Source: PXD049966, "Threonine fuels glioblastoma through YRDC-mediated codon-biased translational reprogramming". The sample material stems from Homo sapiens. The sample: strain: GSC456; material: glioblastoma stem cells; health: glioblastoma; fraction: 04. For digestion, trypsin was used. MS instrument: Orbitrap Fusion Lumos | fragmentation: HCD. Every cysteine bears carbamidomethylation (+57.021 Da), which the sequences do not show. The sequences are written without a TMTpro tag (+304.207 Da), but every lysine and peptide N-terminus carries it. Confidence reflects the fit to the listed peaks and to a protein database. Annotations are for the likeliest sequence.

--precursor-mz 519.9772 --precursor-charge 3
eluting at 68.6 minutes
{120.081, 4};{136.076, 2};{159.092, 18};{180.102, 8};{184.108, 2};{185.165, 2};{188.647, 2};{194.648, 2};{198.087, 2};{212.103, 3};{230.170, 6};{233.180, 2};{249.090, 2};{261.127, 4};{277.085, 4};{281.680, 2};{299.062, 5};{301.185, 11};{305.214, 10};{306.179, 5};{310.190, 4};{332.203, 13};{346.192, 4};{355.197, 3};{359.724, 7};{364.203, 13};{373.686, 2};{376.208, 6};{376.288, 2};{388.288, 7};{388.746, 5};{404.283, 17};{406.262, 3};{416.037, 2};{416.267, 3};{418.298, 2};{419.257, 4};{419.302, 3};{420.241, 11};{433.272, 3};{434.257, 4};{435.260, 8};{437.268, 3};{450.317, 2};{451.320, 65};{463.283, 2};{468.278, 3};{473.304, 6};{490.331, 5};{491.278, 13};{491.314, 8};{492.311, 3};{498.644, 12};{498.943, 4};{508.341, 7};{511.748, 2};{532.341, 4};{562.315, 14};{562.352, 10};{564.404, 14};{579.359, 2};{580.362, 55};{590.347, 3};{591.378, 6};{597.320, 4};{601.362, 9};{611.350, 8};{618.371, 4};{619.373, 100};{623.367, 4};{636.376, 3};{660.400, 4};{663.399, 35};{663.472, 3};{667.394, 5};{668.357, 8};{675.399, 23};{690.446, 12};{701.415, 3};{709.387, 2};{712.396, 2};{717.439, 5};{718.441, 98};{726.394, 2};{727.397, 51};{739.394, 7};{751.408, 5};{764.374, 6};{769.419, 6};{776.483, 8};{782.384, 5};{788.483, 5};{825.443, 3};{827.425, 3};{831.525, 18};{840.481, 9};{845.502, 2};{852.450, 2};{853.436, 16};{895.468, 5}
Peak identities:
619.37 b3+
718.44 b4+
451.32 y1+
580.36 y2+
727.40 y3+
663.40 y3-CH4SO+
831.53 b5+
404.28 b1+
364.20 y3++
332.20 y3-CH4SO++
498.64 precursor-CH4SO+++
690.45 a4+
562.35 y2-H2O+
305.21 cleaved tag
840.48 y4+
601.36 b3-H2O+
491.31 b2+
776.48 y4-CH4SO+
473.30 b2-H2O+
591.38 a3+
277.09 int(M(ox)E)
261.13 int(IM(ox))
355.20 y3-H2O++
701.42 b4-NH3+
709.39 y3-H2O+
376.29 a1+
249.09 int(M(ox)E-CO)
281.68 y2-H2O++
Putative IDs:
#1 VSQVIM(ox)EK, very high, 99%
Mods: oxidation on M6
Elemental formula: C56[13C]14H122N12[15N]4O20S
Precursor error: +0.3 ppm
Explained intensity: 61%
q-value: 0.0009
Protein: PC4 and SFRS1-interacting protein (PSIP1, O75475)
Protein positions: 408-415
Observed mass: 1556.910 Da
Residues the ladder does not order: none